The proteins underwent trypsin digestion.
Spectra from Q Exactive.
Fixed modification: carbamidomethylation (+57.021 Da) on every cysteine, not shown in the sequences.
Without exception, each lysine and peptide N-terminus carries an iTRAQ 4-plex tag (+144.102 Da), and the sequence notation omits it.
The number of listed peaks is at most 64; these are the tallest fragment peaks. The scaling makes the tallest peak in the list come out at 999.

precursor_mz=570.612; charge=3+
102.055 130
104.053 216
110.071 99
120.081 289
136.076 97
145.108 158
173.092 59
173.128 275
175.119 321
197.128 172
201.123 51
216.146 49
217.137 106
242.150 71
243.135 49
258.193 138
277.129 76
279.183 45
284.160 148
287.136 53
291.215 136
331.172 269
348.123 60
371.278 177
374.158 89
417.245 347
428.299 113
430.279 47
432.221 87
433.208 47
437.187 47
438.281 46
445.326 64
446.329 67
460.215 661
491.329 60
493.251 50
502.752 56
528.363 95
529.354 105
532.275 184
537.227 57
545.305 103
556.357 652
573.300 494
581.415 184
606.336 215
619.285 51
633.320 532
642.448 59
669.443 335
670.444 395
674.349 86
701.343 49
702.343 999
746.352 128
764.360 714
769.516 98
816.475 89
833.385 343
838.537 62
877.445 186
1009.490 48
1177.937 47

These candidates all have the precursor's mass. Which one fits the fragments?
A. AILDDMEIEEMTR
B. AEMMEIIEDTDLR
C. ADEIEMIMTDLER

Candidate C. Count the b and y ions that match: 2 for A, 2 for B and 12 for C.

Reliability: confident, 99%
Ions assigned:
m/z 102.055: immonium E
m/z 104.053: immonium M
m/z 145.108: intact tag
m/z 175.119: y1
m/z 216.146: b1
m/z 243.135: internal EI
m/z 287.136: y2-NH3
m/z 331.172: b2
m/z 348.123: internal MTD
m/z 417.245: y3
m/z 432.221: a3
m/z 460.215: b3
m/z 532.275: y4
m/z 545.305: a4
m/z 573.300: b4
m/z 633.320: y5
m/z 674.349: a5
m/z 702.343: b5
m/z 746.352: y6-H2O
m/z 764.360: y6
m/z 833.385: b6
m/z 877.445: y7